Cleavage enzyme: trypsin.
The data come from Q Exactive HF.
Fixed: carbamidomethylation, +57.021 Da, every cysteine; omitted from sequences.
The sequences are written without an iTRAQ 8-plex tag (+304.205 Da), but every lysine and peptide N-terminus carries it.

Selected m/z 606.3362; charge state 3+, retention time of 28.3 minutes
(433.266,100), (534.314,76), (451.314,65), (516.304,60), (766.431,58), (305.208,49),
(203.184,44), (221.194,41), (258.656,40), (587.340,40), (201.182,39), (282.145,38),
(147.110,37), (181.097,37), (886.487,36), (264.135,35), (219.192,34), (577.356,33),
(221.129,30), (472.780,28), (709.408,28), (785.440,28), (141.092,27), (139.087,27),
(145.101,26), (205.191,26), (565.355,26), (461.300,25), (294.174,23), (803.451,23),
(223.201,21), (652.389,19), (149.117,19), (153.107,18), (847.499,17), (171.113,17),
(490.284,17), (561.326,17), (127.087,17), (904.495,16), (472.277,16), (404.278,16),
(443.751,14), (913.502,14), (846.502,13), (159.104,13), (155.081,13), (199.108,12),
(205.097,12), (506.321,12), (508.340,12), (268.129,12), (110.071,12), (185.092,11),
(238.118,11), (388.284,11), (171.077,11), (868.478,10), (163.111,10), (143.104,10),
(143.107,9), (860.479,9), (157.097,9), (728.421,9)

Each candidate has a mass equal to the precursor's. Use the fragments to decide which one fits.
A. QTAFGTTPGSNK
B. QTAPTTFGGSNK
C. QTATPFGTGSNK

B, namely QTAPTTFGGSNK. b and y ions with a match: 6 for A, 10 for B and 7 for C.

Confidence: firm
Annotated peaks:
- 433.266: b_1
- 534.314: b_2
- 451.314: y_1
- 516.304: b_2-H2O
- 766.431: y_5
- 305.208: whole tag
- 587.340: b_3-H2O
- 886.487: b_6-H2O
- 577.356: a_3
- 709.408: y_4
- 785.440: b_5-H2O
- 565.355: y_2
- 803.451: b_5
- 652.389: y_3
- 904.495: b_6
- 913.502: y_6
- 506.321: a_2